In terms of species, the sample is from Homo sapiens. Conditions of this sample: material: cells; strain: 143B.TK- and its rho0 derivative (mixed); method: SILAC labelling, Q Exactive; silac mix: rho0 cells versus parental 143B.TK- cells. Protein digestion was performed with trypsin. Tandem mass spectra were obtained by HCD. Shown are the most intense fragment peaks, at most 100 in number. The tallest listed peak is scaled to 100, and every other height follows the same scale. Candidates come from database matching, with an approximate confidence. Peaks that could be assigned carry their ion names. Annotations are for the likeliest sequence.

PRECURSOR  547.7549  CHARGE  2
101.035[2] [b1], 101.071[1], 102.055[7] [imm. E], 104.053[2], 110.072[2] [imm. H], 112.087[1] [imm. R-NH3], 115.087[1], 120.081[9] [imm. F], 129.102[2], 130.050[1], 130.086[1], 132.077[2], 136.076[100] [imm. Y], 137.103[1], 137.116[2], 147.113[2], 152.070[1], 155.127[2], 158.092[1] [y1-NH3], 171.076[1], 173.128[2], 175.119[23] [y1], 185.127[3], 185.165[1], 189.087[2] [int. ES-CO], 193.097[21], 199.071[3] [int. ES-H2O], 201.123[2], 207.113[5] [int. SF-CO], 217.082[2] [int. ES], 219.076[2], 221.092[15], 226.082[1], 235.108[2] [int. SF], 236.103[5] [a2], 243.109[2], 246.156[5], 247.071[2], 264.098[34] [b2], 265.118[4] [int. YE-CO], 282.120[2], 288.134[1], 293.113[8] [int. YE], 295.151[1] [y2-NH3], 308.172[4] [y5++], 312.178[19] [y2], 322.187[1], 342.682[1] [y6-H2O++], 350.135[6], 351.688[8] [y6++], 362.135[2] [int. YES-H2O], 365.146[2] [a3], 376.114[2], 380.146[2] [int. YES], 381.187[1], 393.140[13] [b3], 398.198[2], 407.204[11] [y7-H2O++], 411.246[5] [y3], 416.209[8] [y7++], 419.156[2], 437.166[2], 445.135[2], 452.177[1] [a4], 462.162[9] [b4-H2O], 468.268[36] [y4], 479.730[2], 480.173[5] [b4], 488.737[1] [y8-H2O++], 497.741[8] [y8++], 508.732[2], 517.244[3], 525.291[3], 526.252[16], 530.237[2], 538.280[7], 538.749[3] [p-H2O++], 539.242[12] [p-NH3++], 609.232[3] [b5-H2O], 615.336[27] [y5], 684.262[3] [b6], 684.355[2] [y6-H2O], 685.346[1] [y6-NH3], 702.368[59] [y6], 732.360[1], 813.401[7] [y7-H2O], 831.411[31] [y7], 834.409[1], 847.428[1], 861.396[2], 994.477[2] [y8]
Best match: (+43.01)-GYESFGVHR
How sure: 99%
Chemical formula: C48H67N15O15 | Calculated monoisotopic mass: 1093.4941 Da | Precursor mass error: +1.0 ppm | Cleavages seen: 8 of 8 | Order not fixed by the main ion series: none